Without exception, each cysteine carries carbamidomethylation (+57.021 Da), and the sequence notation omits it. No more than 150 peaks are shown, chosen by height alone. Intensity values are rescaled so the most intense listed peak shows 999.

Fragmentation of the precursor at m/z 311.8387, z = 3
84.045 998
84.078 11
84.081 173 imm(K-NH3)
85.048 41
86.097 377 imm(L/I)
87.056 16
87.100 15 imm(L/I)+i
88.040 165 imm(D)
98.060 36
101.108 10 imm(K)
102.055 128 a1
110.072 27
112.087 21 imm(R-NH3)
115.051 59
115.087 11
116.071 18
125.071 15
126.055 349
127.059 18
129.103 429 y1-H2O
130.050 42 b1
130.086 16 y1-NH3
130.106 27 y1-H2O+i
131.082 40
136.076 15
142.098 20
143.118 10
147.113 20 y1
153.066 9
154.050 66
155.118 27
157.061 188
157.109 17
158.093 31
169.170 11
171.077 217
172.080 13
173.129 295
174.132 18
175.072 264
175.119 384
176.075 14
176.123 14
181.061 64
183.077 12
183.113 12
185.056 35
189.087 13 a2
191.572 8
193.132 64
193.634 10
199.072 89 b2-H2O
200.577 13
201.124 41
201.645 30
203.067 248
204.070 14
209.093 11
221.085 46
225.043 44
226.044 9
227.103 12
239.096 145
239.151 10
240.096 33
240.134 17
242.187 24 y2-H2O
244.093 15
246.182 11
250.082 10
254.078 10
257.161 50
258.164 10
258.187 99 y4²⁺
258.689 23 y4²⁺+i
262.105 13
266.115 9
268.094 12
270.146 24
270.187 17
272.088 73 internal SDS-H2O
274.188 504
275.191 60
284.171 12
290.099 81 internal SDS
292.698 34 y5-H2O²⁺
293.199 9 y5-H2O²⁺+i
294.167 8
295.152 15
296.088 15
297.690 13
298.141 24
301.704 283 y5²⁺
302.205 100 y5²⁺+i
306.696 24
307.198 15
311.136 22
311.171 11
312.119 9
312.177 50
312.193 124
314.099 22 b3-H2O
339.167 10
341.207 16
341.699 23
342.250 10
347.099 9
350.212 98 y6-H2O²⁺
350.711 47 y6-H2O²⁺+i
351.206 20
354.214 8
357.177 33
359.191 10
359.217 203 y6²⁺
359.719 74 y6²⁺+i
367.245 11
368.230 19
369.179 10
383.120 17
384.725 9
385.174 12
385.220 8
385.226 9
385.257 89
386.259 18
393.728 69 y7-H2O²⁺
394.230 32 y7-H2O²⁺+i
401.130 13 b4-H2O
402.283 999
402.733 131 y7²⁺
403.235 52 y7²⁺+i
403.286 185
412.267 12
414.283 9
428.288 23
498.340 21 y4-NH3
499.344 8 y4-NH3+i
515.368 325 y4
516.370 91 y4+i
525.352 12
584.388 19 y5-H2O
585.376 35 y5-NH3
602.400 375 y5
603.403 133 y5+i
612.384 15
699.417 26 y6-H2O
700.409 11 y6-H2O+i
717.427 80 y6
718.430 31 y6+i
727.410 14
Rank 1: (ac)-SSDSRVLK
Reliability: 99%
Modifications: acetylation on the N-terminus
Molecular formula: C38H68N12O15
Calculated monoisotopic mass: 932.4927 Da
Explained intensity: 38%
Backbone bonds with an ion: 5 of 7
Neutral mass: 932.494 Da

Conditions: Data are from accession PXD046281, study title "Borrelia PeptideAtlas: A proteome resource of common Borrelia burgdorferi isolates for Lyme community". The sample is from Borreliella burgdorferi. Experimental condition: run type: fraction series; strain: B31-5A4; extract: total proteome, high pH reversed-phase fractionation; fraction: fraction 6.